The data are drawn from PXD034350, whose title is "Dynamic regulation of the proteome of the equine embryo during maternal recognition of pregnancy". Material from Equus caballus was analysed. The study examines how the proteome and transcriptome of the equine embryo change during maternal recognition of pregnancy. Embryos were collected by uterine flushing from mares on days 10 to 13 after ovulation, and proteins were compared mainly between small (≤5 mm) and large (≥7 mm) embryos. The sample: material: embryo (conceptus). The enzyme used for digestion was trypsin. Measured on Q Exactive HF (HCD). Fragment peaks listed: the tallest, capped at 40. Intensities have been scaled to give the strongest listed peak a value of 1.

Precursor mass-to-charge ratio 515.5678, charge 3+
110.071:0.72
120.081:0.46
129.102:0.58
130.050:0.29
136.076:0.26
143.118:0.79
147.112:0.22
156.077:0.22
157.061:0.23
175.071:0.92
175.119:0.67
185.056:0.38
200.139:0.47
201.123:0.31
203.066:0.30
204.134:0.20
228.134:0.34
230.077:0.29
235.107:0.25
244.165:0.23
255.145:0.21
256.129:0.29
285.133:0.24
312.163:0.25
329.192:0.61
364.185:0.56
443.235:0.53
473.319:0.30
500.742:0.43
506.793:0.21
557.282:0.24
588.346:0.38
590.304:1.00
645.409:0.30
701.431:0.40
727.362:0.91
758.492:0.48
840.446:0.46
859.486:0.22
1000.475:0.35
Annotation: no ion series assigned
Match: unassigned
Neutral mass: 1543.682 Da